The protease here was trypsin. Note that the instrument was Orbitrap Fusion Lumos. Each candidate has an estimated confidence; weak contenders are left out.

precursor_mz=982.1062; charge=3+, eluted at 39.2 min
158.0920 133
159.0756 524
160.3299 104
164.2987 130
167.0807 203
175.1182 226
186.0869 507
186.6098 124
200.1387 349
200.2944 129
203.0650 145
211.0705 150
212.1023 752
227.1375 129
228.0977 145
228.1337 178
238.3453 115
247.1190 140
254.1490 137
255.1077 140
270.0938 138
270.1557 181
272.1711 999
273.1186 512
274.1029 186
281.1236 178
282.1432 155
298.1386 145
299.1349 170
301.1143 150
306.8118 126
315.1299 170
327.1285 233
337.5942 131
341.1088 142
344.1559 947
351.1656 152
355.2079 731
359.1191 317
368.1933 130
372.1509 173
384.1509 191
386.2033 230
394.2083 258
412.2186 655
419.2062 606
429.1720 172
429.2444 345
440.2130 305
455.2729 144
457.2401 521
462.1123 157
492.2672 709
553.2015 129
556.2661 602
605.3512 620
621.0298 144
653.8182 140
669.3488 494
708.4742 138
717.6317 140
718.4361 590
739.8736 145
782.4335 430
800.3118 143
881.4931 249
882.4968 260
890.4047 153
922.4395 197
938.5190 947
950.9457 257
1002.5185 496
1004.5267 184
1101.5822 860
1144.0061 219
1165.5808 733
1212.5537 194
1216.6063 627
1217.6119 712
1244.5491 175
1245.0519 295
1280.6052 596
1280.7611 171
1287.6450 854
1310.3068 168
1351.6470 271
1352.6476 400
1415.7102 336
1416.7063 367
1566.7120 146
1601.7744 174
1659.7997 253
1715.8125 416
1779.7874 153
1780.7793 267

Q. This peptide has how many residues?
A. Residues: 29.

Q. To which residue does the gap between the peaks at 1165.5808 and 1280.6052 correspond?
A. The spacing comes out at 115.0244. That corresponds to aspartate (D), residue mass 115.0269.

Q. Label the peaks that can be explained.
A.
175.12  y1
272.17  y2
419.21  y3
556.27  y4
669.35  y5
782.43  y6
1002.52  y8
1165.58  y9
1280.61  y10
1351.65  y11
890.40  y16++
1244.55  y24++
159.08  b2
344.16  b4
457.24  b5
158.09  y1-NH3
355.21  y3-CH4SO
492.27  y4-CH4SO
605.35  y5-CH4SO
718.44  y6-CH4SO
881.49  y7-CH4SO
938.52  y8-CH4SO
1101.58  y9-CH4SO
1216.61  y10-CH4SO
1287.65  y11-CH4SO
1415.71  y12-CH4SO
1601.77  y14-CH4SO
1715.81  y16-CH4SO
212.10  b3-H2O
327.13  b4-NH3
440.21  b5-NH3
429.24  a5
186.09  internal-GGA
255.11  internal-SAN-H2O
273.12  internal-SAN
301.11  internal-GGGE
315.13  internal-GEQ
372.15  internal-GGEQ
386.20  internal-SANI
882.50  y7-CH4SO 13C
1217.61  y10-CH4SO 13C
1245.05  y24++ 13C
1352.65  y11 13C
1416.71  y12-CH4SO 13C

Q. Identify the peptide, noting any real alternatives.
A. {"ASANISDSSFGGAGGGEQADYGYLLHM(ox)PR": "99%"}

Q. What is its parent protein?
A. SusC-like TonB-dependent receptor (Fjoh_4095, A5FCH0), residues 392 to 420.

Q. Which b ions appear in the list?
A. b2, b4 and b5.

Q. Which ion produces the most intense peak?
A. Peak m/z 272.1711 -> y2: the last 2 residues (PR), charge 1+.

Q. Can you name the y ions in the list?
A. y1, y2, y3, y4, y5, y6, y8, y9, y10, y11, y16 and y24.